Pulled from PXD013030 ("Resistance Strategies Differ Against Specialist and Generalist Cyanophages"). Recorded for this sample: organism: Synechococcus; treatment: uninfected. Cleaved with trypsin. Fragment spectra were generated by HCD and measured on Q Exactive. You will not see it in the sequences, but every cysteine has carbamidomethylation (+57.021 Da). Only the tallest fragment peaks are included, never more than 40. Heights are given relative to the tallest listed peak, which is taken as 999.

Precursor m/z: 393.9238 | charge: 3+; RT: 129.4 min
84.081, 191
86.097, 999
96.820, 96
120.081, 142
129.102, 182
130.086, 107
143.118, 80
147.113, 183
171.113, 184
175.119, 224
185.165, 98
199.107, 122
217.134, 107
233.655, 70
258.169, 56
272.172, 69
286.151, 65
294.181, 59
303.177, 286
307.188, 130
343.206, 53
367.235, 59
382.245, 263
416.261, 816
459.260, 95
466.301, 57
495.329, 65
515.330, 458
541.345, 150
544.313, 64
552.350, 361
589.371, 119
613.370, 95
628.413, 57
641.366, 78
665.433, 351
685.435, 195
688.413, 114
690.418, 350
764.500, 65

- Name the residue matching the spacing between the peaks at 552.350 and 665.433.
  Measured gap 113.083 versus residue mass 113.084: a match to leucine or isoleucine (L/I).

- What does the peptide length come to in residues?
  Residues: 11.

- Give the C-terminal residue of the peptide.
  It is arginine (R).

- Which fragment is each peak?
  175.119 [y1], 303.177 [y2], 416.261 [y3], 515.330 [y4], 258.169 [y4^2+], 628.413 [y5], 685.435 [y6], 382.245 [b4], 495.329 [b5], 552.350 [b6], 665.433 [b7], 764.500 [b8], 286.151 [y2-NH3], 143.118 [internal IG-CO], 171.113 [internal IG], 367.235 [internal GPVI], 84.081 [Imm-K-NH3], 86.097 [Imm-L/I]

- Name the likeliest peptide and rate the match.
  - KGPVIGLVLQR | firm, 99%